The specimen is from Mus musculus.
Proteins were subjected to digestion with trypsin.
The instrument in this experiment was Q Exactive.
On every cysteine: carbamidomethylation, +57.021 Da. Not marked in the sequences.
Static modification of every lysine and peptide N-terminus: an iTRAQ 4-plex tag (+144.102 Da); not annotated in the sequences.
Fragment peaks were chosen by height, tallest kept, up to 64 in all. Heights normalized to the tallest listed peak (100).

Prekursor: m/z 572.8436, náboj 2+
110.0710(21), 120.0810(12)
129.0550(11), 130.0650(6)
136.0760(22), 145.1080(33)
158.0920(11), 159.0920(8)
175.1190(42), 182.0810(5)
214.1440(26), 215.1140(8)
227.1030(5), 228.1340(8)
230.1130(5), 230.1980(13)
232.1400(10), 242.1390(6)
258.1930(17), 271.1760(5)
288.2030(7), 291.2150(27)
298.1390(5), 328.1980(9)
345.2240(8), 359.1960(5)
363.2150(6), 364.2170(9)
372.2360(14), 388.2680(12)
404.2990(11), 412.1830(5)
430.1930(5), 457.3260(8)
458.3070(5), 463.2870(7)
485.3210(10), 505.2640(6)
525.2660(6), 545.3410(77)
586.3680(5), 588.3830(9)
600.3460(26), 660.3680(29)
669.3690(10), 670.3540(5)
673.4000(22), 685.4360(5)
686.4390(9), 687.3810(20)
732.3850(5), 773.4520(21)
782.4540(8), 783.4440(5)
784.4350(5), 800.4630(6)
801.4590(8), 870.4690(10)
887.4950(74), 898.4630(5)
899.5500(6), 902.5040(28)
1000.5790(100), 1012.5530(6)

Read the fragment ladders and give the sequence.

The neutral mass of the precursor (m/z 572.8436, 2+) is 1143.673 Da.

y series, read from the C-terminus, beginning at water plus a proton (19.018):
y1 175.1190: +156.1012 = R
y2 232.1400: +57.0210 = G
y3 345.2240: +113.0840 = L/I
y4 458.3070: +113.0830 = L/I
y5 545.3410: +87.0340 = S
y6 660.3680: +115.0270 = D
y7 773.4520: +113.0840 = L/I
y8 887.4950: +114.0430 = N
Last y ion to whole peptide (MH+): 257.18 = L/I with the terminal +144.10

Beginning at a proton (1.007), read the b ions from the N-terminus:
b1 258.1930: +257.1857 = L/I with the terminal +144.10
b2 372.2360: +114.0430 = N
b3 485.3210: +113.0850 = L/I
b4 600.3460: +115.0250 = D
b5 687.3810: +87.0350 = S
b6 800.4630: +113.0820 = L/I
Between the last b ion and the whole peptide (MH+ - H2O): 326.21 = a gap that this step does not resolve

Peptide: LNLDSIIGR | calculated mass: 1143.673 Da. Caveat: nothing in these steps tells L from I.

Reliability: near certain, 99%
What each peak is:
  145.1080 whole tag
  158.0920 y1-NH3
  175.1190 y1
  215.1140 y2-NH3
  228.1340 int NL
  230.1980 a1
  232.1400 y2
  258.1930 b1
  328.1980 y3-NH3
  345.2240 y3
  372.2360 b2
  430.1930 int NLDS
  457.3260 a3
  458.3070 y4
  485.3210 b3
  545.3410 y5
  600.3460 b4
  660.3680 y6
  669.3690 b5-H2O
  670.3540 b5-NH3
  687.3810 b5
  773.4520 y7
  782.4540 b6-H2O
  783.4440 b6-NH3
  800.4630 b6
  870.4690 y8-NH3
  887.4950 y8